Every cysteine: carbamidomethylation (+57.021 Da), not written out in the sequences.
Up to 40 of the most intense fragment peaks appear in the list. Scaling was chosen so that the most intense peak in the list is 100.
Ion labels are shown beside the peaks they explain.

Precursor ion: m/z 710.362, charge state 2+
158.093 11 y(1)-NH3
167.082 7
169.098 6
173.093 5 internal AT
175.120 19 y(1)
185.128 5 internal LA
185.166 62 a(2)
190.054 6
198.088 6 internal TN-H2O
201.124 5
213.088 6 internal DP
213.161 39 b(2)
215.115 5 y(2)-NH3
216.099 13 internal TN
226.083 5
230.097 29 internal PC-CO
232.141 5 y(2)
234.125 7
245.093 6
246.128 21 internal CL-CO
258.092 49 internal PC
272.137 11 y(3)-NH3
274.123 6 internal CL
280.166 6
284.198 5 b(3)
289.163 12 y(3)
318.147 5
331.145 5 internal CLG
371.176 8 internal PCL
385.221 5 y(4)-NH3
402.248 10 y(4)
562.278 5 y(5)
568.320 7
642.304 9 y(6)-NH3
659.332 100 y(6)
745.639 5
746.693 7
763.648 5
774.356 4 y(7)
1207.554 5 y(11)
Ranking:
1. VLATNFDPCLGGR - 99%
Modified residues: only the fixed ones
Matched intensity: 86%
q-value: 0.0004
Residues the ladder does not order: V1-L2, T4-F6

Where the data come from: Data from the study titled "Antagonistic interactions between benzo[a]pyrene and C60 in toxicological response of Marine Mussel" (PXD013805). Origin (species): Mytilus galloprovincialis. Recorded for this sample: material: digestive gland. Cleaved with trypsin. Tandem mass spectra were obtained on LTQ Orbitrap Velos.